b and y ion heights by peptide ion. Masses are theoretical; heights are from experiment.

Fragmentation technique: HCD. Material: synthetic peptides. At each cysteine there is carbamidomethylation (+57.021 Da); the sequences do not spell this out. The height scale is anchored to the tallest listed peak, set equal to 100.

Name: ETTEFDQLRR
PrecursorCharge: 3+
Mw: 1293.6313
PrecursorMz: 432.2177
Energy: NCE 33
productMz: [175.119,222.656,231.098,286.685,344.198,417.733,444.304,482.254,532.778,572.363,583.302,687.390,834.458]
relInt: [25.0,2.0,11.0,72.0,26.0,100.0,2.0,73.0,70.0,2.0,9.0,2.0,2.0]
annotation: ["y1","y3++","b2","y4++","y5++","y6++","y3","y7++","y8++","y4","y9++","y5","y6"]

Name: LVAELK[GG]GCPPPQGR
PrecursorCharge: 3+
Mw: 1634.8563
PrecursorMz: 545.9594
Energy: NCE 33
productMz: [175.119,213.160,229.130,232.140,277.656,284.197,326.182,360.199,406.198,413.239,457.252,526.324,554.305,555.777,612.319,651.357,712.359,768.461,811.388,868.409,985.514,1110.547]
relInt: [2.0,24.0,2.0,4.0,12.0,4.0,25.0,2.0,1.0,6.0,25.0,2.0,34.0,8.0,7.0,100.0,7.0,1.0,9.0,42.0,2.0,6.0]
annotation: ["y1","b2","y4++","y2","y5++","b3","y6++","y3","y7++","b4","y4","b5","y5","y9++","y10++","y6","y12++","b6","y7","y8","b8","y9"]

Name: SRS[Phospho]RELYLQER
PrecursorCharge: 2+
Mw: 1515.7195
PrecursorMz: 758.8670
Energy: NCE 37
productMz: [175.119,244.140,304.162,432.220,545.304,553.801,708.367,821.452,950.494,1106.595]
relInt: [100.0,43.0,14.0,13.0,19.0,21.0,24.0,36.0,46.0,11.0]
annotation: ["y1","b2","y2","y3","y4","y8++","y5","y6","y7","y8"]

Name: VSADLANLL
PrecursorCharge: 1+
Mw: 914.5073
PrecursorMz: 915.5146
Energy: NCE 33
productMz: [187.108,245.186,258.145,373.172,486.256,557.293,671.336,784.420]
relInt: [30.0,16.0,12.0,100.0,49.0,52.0,55.0,72.0]
annotation: ["b2","y2","b3","b4","b5","b6","b7","b8"]

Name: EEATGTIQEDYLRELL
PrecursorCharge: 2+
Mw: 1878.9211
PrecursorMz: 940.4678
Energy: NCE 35
productMz: [132.102,245.186,259.092,330.130,530.330,643.414,806.477,921.504,1050.547,1178.605,1291.689,1392.737,1449.758,1550.806,1621.843]
relInt: [14.0,6.0,55.0,19.0,40.0,17.0,81.0,41.0,59.0,100.0,49.0,24.0,45.0,12.0,9.0]
annotation: ["y1","y2","b2","b3","y4","y5","y6","y7","y8","y9","y10","y11","y12","y13","y14"]

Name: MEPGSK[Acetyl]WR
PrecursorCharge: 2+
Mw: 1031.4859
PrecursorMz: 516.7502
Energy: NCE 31
productMz: [175.119,261.090,361.198,386.709,531.304,618.336,675.357,772.410,901.453]
relInt: [3.0,11.0,3.0,100.0,2.0,8.0,22.0,59.0,2.0]
annotation: ["y1","b2","y2","y6++","y3","y4","y5","y6","y7"]

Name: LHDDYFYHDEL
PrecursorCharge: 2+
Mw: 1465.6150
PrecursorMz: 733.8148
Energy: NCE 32
productMz: [132.102,251.150,366.177,376.171,481.204,513.230,546.233,603.746,644.267,668.267,676.294,677.273,791.336,823.362,954.399,986.425,1091.458,1101.452,1206.485,1216.479,1353.538]
relInt: [1.0,100.0,15.0,2.0,9.0,51.0,6.0,24.0,8.0,20.0,16.0,57.0,17.0,6.0,17.0,8.0,1.0,9.0,2.0,31.0,2.0]
annotation: ["y1","b2","b3","y3","b4","y4","b8++","b9++","b5","b10++","y5","y10++","b6","y6","b7","y7","b8","y8","b9","y9","y10"]

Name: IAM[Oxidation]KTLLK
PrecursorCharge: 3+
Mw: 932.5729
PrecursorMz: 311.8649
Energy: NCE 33
productMz: [147.113,185.128,187.144,260.197,373.281,375.233,410.752,474.329,561.307,602.424,749.459]
relInt: [100.0,7.0,17.0,44.0,19.0,14.0,5.0,41.0,8.0,37.0,3.0]
annotation: ["y1","b2","y3++","y2","y3","y6++","y7++","y4","b5","y5","y6"]

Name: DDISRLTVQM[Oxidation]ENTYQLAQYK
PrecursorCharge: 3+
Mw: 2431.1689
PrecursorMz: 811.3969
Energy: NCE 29
productMz: [147.113,231.061,310.176,344.145,438.235,450.743,509.272,514.772,587.278,588.290,622.356,700.362,750.414,760.357,801.410,900.479,913.478,962.459,1014.525,1028.537,1045.023,1101.565,1128.568,1175.573,1257.611,1304.615,1404.646,1418.658]
relInt: [32.1,11.1,40.7,8.6,30.9,6.2,50.6,13.6,18.5,12.3,45.7,25.9,51.9,21.0,49.4,100.0,50.6,8.6,37.0,76.6,13.6,8.6,43.2,18.5,28.4,16.1,12.3,7.4]
annotation: ["y1","b2","y2","b3","y3","b8++","y4","b9++","b5","b10++","y5","b6","y6","b13++","b7","b8","y7","b16++","y8","b9","y17++","y18++","y9","b10","y10","b11","y11","b12"]

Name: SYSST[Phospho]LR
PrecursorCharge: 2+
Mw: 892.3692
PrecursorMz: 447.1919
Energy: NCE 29
productMz: [175.119,251.103,288.203,322.144,338.135,403.676,556.249,643.281,806.344]
relInt: [20.0,32.0,38.0,1.0,4.0,3.0,9.0,100.0,3.0]
annotation: ["y1","b2","y2","y5++","b3","y6++","y4","y5","y6"]

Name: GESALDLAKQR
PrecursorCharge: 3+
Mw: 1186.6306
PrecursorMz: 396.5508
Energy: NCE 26
productMz: [175.119,187.071,251.658,274.103,303.178,308.200,365.714,422.256,431.272,457.775,501.291,502.310,615.394,730.421,843.505]
relInt: [3.0,22.0,2.0,2.0,6.0,10.0,17.0,39.0,10.0,24.0,100.0,20.0,14.0,23.0,10.0]
annotation: ["y1","b2","y4++","b3","y2","y5++","y6++","y7++","y3","y8++","y9++","y4","y5","y6","y7"]